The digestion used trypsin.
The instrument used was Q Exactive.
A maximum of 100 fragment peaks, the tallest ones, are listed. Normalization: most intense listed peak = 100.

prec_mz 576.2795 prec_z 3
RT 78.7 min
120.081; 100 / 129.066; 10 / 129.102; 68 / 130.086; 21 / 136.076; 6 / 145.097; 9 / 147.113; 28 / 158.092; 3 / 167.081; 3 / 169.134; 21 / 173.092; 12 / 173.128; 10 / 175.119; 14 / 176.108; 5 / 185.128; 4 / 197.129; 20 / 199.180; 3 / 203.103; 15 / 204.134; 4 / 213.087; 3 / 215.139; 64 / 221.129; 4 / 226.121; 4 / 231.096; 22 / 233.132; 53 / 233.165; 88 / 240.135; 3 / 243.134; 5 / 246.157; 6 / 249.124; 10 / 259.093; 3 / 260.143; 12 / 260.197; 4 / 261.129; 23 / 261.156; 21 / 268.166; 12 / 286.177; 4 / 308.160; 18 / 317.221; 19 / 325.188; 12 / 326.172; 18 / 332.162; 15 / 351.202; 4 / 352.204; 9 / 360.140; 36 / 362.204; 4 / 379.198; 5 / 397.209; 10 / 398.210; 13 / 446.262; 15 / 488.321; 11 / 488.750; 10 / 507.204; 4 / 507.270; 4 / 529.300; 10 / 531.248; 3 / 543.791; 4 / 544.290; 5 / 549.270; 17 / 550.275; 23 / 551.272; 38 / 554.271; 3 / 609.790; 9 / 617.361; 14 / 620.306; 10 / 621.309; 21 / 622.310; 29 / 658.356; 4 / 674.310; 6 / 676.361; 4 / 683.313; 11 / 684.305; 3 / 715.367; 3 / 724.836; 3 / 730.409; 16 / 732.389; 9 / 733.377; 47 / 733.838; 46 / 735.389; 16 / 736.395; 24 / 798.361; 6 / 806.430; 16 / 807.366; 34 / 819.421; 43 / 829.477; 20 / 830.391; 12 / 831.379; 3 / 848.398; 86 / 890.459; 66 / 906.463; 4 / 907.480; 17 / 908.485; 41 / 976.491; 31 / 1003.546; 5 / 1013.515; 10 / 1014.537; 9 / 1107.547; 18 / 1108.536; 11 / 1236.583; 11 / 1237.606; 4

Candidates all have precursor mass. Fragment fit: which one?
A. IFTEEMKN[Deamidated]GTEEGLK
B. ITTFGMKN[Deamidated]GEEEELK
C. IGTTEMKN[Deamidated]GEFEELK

The answer is A. Compare the matched b and y ions: 17 for A, 4 for B and 3 for C.

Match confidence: confident, 99%
Peak assignments: {"imm(F)": 120.08, "y1-H2O": 129.10, "y1-NH3": 130.09, "y1": 147.11, "a2": 233.17, "y2": 260.20, "b2": 261.16, "y3": 317.22, "internal-TEE": 360.14, "b3": 362.20, "y4": 446.26, "y9 2+": 488.75, "y10 2+": 554.27, "y11-H2O 2+": 609.79, "y12-H2O 2+": 674.31, "y6": 676.36, "y12 2+": 683.31, "y7-H2O": 715.37, "y13-H2O 2+": 724.84, "y7": 733.38, "y13 2+": 733.84, "y14-H2O 2+": 798.36, "y14 2+": 807.37, "y8-H2O": 830.39, "y8-NH3": 831.38, "y8": 848.40, "y9": 976.49, "y10": 1107.55, "y11": 1236.58}